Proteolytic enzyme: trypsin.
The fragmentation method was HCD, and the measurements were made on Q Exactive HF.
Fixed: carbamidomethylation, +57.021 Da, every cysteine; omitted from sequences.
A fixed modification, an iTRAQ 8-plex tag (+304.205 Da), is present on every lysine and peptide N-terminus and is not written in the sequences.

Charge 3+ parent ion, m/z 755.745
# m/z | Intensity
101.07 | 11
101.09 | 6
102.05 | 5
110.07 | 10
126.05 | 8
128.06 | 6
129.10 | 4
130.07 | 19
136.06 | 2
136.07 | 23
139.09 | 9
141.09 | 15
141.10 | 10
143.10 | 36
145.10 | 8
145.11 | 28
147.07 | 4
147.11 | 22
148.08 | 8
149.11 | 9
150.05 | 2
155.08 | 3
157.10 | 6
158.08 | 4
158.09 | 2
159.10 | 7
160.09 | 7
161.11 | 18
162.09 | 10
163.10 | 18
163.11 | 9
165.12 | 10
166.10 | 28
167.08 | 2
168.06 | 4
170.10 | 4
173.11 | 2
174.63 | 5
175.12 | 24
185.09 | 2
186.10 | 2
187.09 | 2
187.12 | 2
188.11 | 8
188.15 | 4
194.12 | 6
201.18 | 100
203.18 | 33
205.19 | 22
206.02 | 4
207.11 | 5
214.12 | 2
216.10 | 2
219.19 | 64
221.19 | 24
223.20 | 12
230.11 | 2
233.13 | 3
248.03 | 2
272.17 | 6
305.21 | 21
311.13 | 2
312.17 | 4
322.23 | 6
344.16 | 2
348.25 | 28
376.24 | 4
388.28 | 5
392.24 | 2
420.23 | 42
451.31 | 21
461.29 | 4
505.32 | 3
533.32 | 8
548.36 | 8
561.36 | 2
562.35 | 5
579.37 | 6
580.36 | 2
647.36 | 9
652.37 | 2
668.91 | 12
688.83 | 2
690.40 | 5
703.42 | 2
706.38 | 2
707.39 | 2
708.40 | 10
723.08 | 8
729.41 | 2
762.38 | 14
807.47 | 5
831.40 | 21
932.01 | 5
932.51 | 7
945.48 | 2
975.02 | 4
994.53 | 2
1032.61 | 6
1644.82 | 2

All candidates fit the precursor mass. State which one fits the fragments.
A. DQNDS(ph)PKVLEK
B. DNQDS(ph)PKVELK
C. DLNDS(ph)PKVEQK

DLNDS(ph)PKVEQK, choice C.

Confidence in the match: 99%
Fragment assignments: 101.07 immonium Q, 102.05 immonium E, 305.21 tag ion, 392.24 a1, 420.23 b1, 451.31 y1, 505.32 a2, 533.32 b2, 561.36 y2-18, 562.35 y2-17, 579.37 y2, 647.36 b3, 668.91 y6(2+), 690.40 y3-18, 703.42 y7-98(2+), 708.40 y3, 723.08 p-98(3+), 762.38 b4, 807.47 y4, 831.40 b5-98